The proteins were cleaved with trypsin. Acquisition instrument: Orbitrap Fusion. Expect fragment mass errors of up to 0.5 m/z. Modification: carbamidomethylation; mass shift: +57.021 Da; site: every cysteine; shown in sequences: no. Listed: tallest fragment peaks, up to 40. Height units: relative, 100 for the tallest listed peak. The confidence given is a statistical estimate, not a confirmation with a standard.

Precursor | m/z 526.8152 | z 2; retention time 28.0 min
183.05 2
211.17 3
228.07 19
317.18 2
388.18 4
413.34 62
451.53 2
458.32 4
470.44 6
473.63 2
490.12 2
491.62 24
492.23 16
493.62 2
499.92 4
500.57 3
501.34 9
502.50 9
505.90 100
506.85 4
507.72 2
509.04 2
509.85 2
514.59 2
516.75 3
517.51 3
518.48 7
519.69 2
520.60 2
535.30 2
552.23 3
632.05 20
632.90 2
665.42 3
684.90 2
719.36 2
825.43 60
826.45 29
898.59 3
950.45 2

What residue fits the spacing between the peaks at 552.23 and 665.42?
The spacing of 113.19 matches leucine or isoleucine (L/I), whose residue mass is 113.08.

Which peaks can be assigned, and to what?
b2-NH3+: 211.17
b2+: 228.07
y3+: 317.18
y4+: 388.18
y8++: 413.34
y9++: 470.44
y5+: 501.34
b5+: 552.23
b6+: 665.42
b7-NH3+: 719.36
y8+: 825.43
y8+ iso1: 826.45

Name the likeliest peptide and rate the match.
INPNILAAAR [0.99]

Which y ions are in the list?
y3, y4, y5, y8 and y9.

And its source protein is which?
Histidinol dehydrogenase (hisD, A0AAC9QSJ8), residues 164 to 173.

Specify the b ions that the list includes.
b2, b5 and b6.